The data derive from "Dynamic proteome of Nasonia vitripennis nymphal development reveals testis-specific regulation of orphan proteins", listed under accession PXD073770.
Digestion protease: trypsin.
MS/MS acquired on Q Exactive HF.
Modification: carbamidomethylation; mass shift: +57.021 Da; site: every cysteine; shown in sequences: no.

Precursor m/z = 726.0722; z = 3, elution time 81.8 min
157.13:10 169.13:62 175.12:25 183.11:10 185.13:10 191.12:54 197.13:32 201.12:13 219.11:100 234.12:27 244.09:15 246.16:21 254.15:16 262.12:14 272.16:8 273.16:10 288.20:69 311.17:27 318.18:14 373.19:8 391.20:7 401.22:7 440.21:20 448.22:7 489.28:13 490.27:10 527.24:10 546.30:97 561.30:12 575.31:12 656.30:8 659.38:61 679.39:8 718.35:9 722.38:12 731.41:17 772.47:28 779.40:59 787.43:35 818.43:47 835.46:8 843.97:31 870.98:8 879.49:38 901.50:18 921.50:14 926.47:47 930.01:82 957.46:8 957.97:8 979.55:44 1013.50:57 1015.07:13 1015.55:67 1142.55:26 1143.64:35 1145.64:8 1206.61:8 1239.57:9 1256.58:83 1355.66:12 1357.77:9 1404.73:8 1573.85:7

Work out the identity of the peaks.
175.12 y1 +R, 288.20 y2 +I, 489.28 y4 +SN, 546.30 y5 +G, 659.38 y6 +I, 772.47 y7 +L, 901.50 y8 +E, 1015.55 y9 +N, 1143.64 y10 +K, 1357.77 y12 +TL, 679.39 y12^2, 1573.85 y14 +SE, 787.43 y14^2, 843.97 y15^2 +L, 879.49 y16^2 +A, 930.01 y17^2 +T, 979.55 y18^2 +V, 1015.07 y19^2 +A, 219.11 b2 +FA, 318.18 b3 +V, 490.27 b5 +TA, 1404.73 b13, 870.98 y16-NH3^2, 921.50 y17-NH3^2, 401.22 b4-H2O, 835.46 b16-H2O^2, 191.12 a2, 157.13 internal AL-CO, 183.11 internal VT-H2O, 185.13 internal AL, 201.12 internal VT, 244.09 internal NE, 254.15 internal AVT-H2O, 272.16 internal AVT

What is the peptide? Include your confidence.
FAVTALSETLKNELIGSNIR [0.99]